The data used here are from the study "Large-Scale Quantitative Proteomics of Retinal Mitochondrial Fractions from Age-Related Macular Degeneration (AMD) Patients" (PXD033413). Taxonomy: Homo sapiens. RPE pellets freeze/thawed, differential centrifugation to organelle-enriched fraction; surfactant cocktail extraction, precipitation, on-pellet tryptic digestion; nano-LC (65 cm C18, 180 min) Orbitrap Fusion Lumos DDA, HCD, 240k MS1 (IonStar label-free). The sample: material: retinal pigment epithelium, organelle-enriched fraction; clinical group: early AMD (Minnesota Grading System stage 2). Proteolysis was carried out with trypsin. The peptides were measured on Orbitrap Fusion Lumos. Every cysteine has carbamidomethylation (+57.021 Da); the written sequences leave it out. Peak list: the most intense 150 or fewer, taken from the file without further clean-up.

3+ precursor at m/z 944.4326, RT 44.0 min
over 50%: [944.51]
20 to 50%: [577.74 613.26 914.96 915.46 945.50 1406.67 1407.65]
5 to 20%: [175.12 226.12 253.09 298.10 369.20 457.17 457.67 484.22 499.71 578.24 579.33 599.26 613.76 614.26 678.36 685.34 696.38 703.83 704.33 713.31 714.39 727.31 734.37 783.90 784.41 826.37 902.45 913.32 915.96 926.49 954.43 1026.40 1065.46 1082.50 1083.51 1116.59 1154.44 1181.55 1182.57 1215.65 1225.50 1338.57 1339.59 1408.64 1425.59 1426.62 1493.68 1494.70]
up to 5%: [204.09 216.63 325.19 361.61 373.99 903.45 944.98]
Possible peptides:
1. HCAYEHDIQALSPQVQQVQDDGHR (high, 99%)
Elemental formula: C118H179N39O41S | Monoisotopic mass: 2830.2841 Da | Precursor mass error: -2.9 ppm | Backbone bonds with an ion: 16 of 23 | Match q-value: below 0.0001 | Protein: Spectrin beta chain, non-erythrocytic 2 (SPTBN2, O15020) | Location: 1842-1865 | Species: Homo sapiens
Interpreted peaks: y12 (1406.67), b9 2+ (577.74), b10 2+ (613.26), y9 (1082.50), b10 2+ iso1 (613.76), y3 (369.20), b7 2+ (457.17), b9 2+ iso1 (578.24), y8 (954.43), y10 (1181.55), y13 (1493.68), y4 (484.22), y6 (727.31), b11 (1338.57), y7 (826.37), b10 (1225.50), y13 iso1 (1494.70), b10 2+ iso2 (614.26), PQ internal (226.12), b8 (1026.40), b12 (1425.59), b7 (913.32), y9 iso1 (1083.51), b9 (1154.44), y12 2+ (703.83), b2 (298.10), b12 2+ (713.31), y1 (175.12), b7 2+ iso1 (457.67), y5 (599.26), HD internal (253.09), y9-NH3 (1065.46), PQV internal (325.19)